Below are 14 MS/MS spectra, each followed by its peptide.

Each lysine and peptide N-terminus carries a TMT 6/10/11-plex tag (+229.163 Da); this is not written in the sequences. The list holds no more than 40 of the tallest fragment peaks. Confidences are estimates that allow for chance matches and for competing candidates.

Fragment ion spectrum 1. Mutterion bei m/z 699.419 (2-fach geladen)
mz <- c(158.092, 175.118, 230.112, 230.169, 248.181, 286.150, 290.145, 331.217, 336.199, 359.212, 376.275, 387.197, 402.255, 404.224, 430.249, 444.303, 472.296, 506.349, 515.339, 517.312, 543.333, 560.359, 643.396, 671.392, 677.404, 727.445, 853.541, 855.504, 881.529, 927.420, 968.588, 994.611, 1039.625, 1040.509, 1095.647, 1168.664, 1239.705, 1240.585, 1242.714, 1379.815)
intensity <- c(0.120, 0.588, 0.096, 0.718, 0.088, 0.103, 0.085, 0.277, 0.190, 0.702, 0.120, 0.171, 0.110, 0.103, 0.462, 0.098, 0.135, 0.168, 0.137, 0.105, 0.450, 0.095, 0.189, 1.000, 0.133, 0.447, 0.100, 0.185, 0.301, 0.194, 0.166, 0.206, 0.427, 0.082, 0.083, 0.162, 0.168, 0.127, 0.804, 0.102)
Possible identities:
1. EALQPLLTQR	99%
Mods: only the fixed ones
Matched intensity: 71%
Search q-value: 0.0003
From protein: Dedicator of cytokinesis 6 (DOCK6, A0A8I3P0W4)
Species: Canis lupus
Peak assignments:
y1-NH3 158.092
y1 175.118
int(TQ) 230.112
intact tag 230.169
y2-NH3 286.150
a1 331.217
b1 359.212
y3-NH3 387.197
a2 402.255
y3 404.224
b2 430.249
a3 515.339
y4 517.312
b3 543.333
a4 643.396
b4 671.392
y6 727.445
y7 855.504
b6 881.529
y8 968.588
b7 994.611
y9 1039.625

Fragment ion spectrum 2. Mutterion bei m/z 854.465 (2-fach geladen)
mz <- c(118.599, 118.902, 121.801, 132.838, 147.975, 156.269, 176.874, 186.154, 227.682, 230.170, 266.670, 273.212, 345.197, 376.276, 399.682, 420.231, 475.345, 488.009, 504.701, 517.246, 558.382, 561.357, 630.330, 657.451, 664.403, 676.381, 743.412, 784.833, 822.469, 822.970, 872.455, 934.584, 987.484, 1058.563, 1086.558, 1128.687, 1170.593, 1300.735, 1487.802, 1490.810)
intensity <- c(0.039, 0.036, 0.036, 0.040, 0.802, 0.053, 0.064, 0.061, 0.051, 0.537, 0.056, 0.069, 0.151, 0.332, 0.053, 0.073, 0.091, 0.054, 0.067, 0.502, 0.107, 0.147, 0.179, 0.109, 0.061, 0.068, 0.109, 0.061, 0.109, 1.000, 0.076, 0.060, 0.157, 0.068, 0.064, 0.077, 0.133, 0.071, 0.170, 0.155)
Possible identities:
1. DGDIIEDVM[Oxidation]VK	99%
Mods: oxidation on M9
Matched intensity: 42%
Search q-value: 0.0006
Peak assignments:
intact tag 230.170
b1 345.197
y1 376.276
y2 475.345
b3 517.246
y3-CH4SO 558.382
b4 630.330
y4-CH4SO 657.451
b5 743.412
precursor-CH4SO^2 822.469
b6 872.455
b7 987.484
a8 1058.563
b8 1086.558

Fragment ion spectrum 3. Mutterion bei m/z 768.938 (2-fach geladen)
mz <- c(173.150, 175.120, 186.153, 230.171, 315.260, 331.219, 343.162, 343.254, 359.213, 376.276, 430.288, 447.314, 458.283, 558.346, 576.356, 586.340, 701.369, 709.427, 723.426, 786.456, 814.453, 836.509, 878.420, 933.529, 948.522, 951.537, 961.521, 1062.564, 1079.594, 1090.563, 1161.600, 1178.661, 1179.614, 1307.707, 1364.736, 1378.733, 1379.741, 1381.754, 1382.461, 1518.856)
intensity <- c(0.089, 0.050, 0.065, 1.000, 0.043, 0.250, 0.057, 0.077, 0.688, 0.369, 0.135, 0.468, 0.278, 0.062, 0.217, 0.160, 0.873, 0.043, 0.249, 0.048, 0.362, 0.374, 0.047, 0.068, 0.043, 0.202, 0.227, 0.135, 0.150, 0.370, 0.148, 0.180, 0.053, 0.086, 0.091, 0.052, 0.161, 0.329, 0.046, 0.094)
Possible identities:
1. EVQDLFEAK	99%
Mods: only the fixed ones
Matched intensity: 84%
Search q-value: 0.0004
From protein: Protein unc-45 homolog A (UNC45A, A0A8I3MH41)
Species: Canis lupus
Peak assignments:
intact tag 230.171
a1 331.219
int(VQD) 343.162
b1 359.213
y1 376.276
a2 430.288
y2 447.314
b2 458.283
a3 558.346
y3 576.356
b3 586.340
b4 701.369
y4 723.426
a5 786.456
b5 814.453
y5 836.509
y6-H2O 933.529
y6 951.537
b6 961.521
y7-NH3 1062.564
y7 1079.594
b7 1090.563
b8 1161.600
y8 1178.661

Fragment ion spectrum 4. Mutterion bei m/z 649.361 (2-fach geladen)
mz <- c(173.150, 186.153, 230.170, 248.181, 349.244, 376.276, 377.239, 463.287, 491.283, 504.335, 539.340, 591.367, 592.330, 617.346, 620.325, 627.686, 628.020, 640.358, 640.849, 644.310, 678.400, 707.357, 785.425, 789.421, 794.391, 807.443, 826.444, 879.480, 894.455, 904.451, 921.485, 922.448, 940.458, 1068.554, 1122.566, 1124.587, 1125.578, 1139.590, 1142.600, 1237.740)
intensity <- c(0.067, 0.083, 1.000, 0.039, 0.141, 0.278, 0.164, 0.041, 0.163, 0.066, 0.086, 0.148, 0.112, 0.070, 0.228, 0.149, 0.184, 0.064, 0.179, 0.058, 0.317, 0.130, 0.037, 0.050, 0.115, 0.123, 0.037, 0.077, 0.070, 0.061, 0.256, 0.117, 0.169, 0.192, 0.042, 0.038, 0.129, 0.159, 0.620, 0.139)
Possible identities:
1. FNESSQK	99%
Mods: only the fixed ones
Matched intensity: 60%
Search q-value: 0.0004
From protein: Serine/threonine-protein kinase N2 (PKN2, A0A8I3PD08)
Species: Canis lupus
Peak assignments:
intact tag 230.170
a1 349.244
y1 376.276
b1 377.239
a2 463.287
b2 491.283
y2 504.335
y3 591.367
a3 592.330
b3 620.325
precursor-H2O^2 640.358
precursor-NH3^2 640.849
y4 678.400
b4 707.357
b5 794.391
y5 807.443
a6 894.455
y6 921.485
b6 922.448

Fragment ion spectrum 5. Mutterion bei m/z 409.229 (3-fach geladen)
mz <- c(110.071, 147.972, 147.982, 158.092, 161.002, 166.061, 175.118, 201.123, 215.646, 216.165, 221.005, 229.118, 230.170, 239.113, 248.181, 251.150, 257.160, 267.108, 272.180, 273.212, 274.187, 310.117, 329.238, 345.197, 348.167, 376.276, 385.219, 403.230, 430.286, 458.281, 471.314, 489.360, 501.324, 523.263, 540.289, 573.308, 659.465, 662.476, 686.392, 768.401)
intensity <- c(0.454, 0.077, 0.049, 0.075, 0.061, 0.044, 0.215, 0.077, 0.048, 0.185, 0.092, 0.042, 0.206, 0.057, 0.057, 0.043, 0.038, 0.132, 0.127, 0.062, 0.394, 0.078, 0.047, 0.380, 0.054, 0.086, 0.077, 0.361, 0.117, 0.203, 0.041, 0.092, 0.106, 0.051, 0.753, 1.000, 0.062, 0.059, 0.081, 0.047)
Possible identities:
1. DIDIHEVR	99%
Mods: only the fixed ones
Matched intensity: 77%
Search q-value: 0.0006
From protein: Heterogeneous nuclear ribonucleoprotein U (HNRNPU, A0A8C0Q5X6)
Species: Canis lupus
Peak assignments:
imm. H 110.071
y1-NH3 158.092
y1 175.118
int(ID-CO) 201.123
int(ID) 229.118
intact tag 230.170
int(HE-CO) 239.113
int(IH) 251.150
y2-NH3 257.160
int(HE) 267.108
y2 274.187
b1 345.197
y3-H2O 385.219
y3 403.230
a2 430.286
b2 458.281
y4-NH3 523.263
y4 540.289
b3 573.308
b4 686.392
y6 768.401

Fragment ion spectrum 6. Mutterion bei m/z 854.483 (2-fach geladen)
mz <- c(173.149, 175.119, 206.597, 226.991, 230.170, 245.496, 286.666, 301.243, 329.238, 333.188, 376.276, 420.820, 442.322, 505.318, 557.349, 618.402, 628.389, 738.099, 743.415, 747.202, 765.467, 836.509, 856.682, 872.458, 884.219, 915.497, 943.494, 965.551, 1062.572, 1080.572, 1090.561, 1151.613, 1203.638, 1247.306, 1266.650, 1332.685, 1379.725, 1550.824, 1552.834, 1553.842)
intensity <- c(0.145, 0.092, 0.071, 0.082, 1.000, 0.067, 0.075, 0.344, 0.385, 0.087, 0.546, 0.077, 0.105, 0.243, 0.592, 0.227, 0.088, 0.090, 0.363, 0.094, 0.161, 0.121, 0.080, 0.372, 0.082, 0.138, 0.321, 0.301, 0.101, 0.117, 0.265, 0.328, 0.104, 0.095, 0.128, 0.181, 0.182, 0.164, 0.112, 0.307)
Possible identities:
1. VLDADEAFLEK	99%
Mods: only the fixed ones
Matched intensity: 80%
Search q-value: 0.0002
From protein: Sulfhydryl oxidase (QSOX2, A0A8I3MTL0)
Species: Canis lupus
Peak assignments:
intact tag 230.170
a1 301.243
b1 329.238
y1 376.276
b2 442.322
y2 505.318
b3 557.349
y3 618.402
b4 628.389
b5 743.415
y4 765.467
y5 836.509
b6 872.458
a7 915.497
b7 943.494
y6 965.551
y7-H2O 1062.572
y7 1080.572
b8 1090.561
y8 1151.613
b9 1203.638
y9 1266.650
b10 1332.685
y10 1379.725

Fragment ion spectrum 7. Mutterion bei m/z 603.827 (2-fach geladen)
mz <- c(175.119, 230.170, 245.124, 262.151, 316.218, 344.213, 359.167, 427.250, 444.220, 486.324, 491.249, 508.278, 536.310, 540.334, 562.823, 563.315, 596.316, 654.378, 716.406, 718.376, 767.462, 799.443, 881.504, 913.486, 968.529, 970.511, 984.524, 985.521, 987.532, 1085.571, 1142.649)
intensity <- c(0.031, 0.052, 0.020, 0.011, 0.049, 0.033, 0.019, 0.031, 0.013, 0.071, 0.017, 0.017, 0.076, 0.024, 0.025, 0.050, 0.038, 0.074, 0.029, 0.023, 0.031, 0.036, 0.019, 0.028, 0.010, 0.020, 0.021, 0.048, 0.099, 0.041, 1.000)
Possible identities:
1. NM[Oxidation]ININSR	90%
Mods: oxidation on M2
Matched intensity: 25%
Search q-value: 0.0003
From protein: Arginine--tRNA ligase, cytoplasmic (RARS1, A0A8C0Q2E6)
Species: Canis lupus
Peak assignments:
y1 175.119
intact tag 230.170
y2-NH3 245.124
y2 262.151
a1 316.218
b1 344.213
y3-NH3 359.167
b2-CH4SO 427.250
b2 491.249
b3-CH4SO 540.334
b4-CH4SO 654.378
y6 716.406
b4 718.376
b5-CH4SO 767.462
y7-CH4SO 799.443
b6-CH4SO 881.504
b7-CH4SO 968.529

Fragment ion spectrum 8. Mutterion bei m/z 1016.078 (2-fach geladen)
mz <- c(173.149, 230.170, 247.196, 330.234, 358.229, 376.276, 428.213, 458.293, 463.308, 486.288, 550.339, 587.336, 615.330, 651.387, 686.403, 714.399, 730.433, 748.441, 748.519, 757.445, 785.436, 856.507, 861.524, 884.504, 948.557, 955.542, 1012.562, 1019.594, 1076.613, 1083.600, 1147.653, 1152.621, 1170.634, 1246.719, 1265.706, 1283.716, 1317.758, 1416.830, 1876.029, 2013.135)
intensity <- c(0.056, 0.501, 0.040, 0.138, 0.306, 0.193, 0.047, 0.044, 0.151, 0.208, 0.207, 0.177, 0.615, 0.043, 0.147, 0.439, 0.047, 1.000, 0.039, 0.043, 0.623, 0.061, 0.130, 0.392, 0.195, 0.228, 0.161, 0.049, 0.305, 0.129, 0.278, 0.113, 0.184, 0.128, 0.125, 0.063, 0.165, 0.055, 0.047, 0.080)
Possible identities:
1. QQEVAVAGASLPTSSK	99%
Mods: only the fixed ones
Matched intensity: 97%
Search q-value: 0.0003
From protein: Golgi resident protein GCP60 (ACBD3, A0A8C0SB69)
Species: Canis lupus
Peak assignments:
intact tag 230.170
a1 330.234
b1 358.229
y1 376.276
int(QEVA) 428.213
a2 458.293
y2 463.308
b2 486.288
y3 550.339
a3 587.336
b3 615.330
y4 651.387
a4 686.403
b4 714.399
y5-H2O 730.433
y5 748.441
a5 757.445
b5 785.436
a6 856.507
y6 861.524
b6 884.504
y7 948.557
b7 955.542
b8 1012.562
y8 1019.594
y9 1076.613
b9 1083.600
y10 1147.653
b10-H2O 1152.621
b10 1170.634
y11 1246.719
b11-H2O 1265.706
b11 1283.716
y12 1317.758
y13 1416.830

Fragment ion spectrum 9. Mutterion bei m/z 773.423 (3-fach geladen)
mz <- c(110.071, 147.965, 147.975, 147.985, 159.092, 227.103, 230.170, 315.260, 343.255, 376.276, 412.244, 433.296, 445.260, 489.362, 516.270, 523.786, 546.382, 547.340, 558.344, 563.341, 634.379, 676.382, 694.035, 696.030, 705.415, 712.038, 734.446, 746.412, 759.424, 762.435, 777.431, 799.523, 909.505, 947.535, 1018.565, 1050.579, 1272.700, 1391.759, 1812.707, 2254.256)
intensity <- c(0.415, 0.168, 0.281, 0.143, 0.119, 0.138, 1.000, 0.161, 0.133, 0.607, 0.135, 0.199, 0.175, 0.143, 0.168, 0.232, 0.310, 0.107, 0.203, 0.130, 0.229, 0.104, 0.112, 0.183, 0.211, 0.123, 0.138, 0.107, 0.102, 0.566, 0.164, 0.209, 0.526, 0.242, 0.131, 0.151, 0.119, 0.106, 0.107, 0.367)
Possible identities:
1. LYGAQFHPEVGLTENGK	99%
Mods: only the fixed ones
Matched intensity: 59%
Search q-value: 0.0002
From protein: GMP synthase (glutamine-hydrolyzing) (GMPS, A0A8I3PJ00)
Species: Canis lupus
Peak assignments:
imm. H 110.071
int(PE) 227.103
intact tag 230.170
a1 315.260
b1 343.255
y1 376.276
y2 433.296
b7^2 523.786
y3 547.340
b3 563.341
b4 634.379
y4 676.382
y5-H2O 759.424
b5 762.435
y5 777.431
b6 909.505
y7 947.535
y10 1272.700
y11-H2O 1391.759

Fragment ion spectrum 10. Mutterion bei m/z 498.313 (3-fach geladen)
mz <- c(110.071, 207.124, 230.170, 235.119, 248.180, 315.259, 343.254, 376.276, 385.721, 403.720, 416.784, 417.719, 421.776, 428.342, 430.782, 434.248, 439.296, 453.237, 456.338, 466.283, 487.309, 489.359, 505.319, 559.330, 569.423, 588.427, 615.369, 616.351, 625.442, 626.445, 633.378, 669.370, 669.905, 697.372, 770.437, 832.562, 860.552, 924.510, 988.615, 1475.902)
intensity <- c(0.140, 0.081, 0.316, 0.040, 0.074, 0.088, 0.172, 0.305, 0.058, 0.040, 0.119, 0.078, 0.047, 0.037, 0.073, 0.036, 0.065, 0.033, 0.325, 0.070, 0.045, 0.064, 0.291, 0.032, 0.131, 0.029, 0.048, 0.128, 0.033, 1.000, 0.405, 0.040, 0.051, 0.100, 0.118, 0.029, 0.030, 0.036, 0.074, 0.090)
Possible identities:
1. LILGPHQEK	99%
Mods: only the fixed ones
Matched intensity: 82%
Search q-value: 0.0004
Peak assignments:
imm. H 110.071
int(PH-CO) 207.124
intact tag 230.170
int(PH) 235.119
a1 315.259
b1 343.254
y1 376.276
y4^2 385.721
b6-H2O^2 421.776
a2 428.342
b6^2 430.782
y5^2 434.248
b2 456.338
y2-H2O 487.309
y2 505.319
b8^2 559.330
b3 569.423
y3-H2O 615.369
y3-NH3 616.351
b4 626.445
y3 633.378
y4 770.437
a6 832.562
b6 860.552
y6 924.510
b7 988.615

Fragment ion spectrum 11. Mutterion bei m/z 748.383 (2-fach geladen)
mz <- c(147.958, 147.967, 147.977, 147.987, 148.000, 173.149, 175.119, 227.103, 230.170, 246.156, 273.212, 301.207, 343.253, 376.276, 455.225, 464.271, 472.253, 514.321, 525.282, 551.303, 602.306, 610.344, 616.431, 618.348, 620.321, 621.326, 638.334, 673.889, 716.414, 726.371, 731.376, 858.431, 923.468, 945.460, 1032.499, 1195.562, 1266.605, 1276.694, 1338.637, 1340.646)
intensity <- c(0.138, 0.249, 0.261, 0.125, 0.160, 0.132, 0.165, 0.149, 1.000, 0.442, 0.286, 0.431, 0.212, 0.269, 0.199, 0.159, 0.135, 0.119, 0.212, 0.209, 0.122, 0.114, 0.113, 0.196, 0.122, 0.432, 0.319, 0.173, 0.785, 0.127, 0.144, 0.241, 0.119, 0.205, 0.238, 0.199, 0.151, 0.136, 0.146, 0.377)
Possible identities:
1. AYSSPSTTPEAR	99%
Mods: only the fixed ones
Matched intensity: 48%
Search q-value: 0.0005
From protein: Protein Smaug homolog 1 (SAMD4A, A0A8I3MWY0)
Species: Canis lupus
Peak assignments:
y1 175.119
intact tag 230.170
y2 246.156
a1 273.212
b1 301.207
y4-NH3 455.225
b2 464.271
y4 472.253
b3 551.303
a4 610.344
b4-H2O 620.321
b4 638.334
y8 858.431
b7 923.468
y9 945.460
y10 1032.499
y11 1195.562

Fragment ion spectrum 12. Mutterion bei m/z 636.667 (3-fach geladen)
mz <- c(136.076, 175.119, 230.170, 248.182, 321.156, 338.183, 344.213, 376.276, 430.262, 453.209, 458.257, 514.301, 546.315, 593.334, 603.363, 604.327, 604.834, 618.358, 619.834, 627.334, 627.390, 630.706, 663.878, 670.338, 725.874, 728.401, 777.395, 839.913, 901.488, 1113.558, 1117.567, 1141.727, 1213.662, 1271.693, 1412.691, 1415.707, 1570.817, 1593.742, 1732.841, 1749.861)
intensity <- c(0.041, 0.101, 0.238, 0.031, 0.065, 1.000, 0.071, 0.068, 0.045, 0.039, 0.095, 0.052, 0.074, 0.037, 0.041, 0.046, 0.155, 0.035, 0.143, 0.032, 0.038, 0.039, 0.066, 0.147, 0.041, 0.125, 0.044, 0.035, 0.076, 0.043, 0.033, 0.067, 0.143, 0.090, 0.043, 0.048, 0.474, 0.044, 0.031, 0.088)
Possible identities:
1. NNPDKGEIEDYR	99%
Mods: only the fixed ones
Matched intensity: 71%
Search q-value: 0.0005
From protein: Polyribonucleotide nucleotidyltransferase 1, mitochondrial (PNPT1, A0A8C0TT85)
Species: Canis lupus
Peak assignments:
imm. Y 136.076
y1 175.119
intact tag 230.170
y2-NH3 321.156
y2 338.183
b1 344.213
a2 430.262
y3 453.209
b2 458.257
b5^2 514.301
y8^2 619.834
b8^2 663.878
b4 670.338
y10^2 725.874
b9^2 728.401
b10-NH3^2 777.395
b7 1213.662
b10 1570.817

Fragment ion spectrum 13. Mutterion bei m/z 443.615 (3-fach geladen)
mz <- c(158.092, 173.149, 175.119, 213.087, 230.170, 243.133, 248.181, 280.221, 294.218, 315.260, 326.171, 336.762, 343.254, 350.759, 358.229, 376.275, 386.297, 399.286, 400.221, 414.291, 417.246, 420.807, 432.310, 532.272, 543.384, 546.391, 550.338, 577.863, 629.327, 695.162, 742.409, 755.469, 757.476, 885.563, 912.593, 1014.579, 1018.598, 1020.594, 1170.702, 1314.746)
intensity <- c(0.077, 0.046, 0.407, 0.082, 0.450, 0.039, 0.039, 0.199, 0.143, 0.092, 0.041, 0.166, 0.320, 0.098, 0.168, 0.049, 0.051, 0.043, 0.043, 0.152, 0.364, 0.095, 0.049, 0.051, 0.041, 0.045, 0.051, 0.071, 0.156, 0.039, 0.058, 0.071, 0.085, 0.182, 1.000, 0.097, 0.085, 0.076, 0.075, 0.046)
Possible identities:
1. KLPDLER	98%
Mods: only the fixed ones
Matched intensity: 57%
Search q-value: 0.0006
Peak assignments:
y1-NH3 158.092
y1 175.119
int(PD) 213.087
intact tag 230.170
int(LE) 243.133
b1^2 294.218
int(LPD) 326.171
b2^2 350.759
b3^2 399.286
y3-NH3 400.221
y3 417.246
y4 532.272
b6^2 577.863
y5 629.327
y6 742.409
b4 912.593

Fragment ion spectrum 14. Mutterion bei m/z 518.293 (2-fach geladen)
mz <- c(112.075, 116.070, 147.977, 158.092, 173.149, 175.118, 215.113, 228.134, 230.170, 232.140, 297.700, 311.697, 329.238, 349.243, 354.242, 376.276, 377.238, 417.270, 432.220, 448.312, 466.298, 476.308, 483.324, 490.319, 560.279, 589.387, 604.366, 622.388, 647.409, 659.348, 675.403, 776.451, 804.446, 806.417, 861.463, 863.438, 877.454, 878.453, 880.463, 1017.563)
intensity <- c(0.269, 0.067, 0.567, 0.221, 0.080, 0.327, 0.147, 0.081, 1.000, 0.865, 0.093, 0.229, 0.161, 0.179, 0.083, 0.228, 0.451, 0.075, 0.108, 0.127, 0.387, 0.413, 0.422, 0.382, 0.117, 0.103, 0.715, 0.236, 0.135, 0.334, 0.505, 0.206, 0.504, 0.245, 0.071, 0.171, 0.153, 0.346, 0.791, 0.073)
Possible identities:
1. FVQAEGR	99%
Mods: only the fixed ones
Matched intensity: 56%
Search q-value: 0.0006
Peak assignments:
y1-NH3 158.092
y1 175.118
y2-NH3 215.113
int(VQ) 228.134
intact tag 230.170
y2 232.140
a1 349.243
b1 377.238
y4 432.220
a2 448.312
b2 476.308
y5 560.279
b3 604.366
a4 647.409
y6 659.348
b4 675.403
a5 776.451
b5 804.446
b6 861.463

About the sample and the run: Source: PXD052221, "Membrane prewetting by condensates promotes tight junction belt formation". The sample material stems from Canis lupus familiaris. Digest: trypsin. The measurements were made on Orbitrap Fusion Lumos.